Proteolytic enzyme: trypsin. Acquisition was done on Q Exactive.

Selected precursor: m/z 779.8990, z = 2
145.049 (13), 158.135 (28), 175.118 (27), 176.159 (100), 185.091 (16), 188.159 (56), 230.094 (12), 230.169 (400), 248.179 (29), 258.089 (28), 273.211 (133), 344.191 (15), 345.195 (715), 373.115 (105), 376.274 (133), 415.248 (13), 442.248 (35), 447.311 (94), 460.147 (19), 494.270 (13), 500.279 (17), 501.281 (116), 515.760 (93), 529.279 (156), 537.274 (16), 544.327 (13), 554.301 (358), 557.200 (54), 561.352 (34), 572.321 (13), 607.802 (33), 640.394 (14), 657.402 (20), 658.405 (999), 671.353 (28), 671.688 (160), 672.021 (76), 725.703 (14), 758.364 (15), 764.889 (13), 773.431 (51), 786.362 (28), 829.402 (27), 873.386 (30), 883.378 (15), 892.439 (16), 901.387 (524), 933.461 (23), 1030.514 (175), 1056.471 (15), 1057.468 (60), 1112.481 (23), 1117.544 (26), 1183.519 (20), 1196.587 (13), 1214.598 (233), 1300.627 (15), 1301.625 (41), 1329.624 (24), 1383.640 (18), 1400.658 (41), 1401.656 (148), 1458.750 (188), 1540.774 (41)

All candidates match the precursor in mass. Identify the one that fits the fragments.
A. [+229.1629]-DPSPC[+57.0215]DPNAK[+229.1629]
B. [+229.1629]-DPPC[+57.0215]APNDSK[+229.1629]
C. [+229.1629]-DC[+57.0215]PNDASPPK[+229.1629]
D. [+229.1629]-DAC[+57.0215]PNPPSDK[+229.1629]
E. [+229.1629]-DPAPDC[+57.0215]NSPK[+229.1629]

[+229.1629]-DPSPC[+57.0215]DPNAK[+229.1629], labeled A. Matched b and y ions by option: 18 for A, 7 for B, 6 for C, 5 for D and 7 for E.

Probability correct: 99%
Fragment assignments:
376.274,y(1)
447.311,y(2)
561.352,y(3)
658.405,y(4)
773.431,y(5)
933.461,y(6)
1030.514,y(7)
515.760,y(7)^2
1117.544,y(8)
1214.598,y(9)
607.802,y(9)^2
345.195,b(1)
442.248,b(2)
529.279,b(3)
786.362,b(5)
901.387,b(6)
1112.481,b(8)
1183.519,b(9)
544.327,y(3)-NH3
640.394,y(4)-H2O
1196.587,y(9)-H2O
883.378,b(6)-H2O
501.281,a(3)
758.364,a(5)
185.091,int(PS)
230.094,int(PC[+57.0215]-CO)
258.089,int(PC[+57.0215])
373.115,int(PC[+57.0215]D)
460.147,int(SPC[+57.0215]D)
557.200,int(PSPC[+57.0215]D)
230.169,intact tag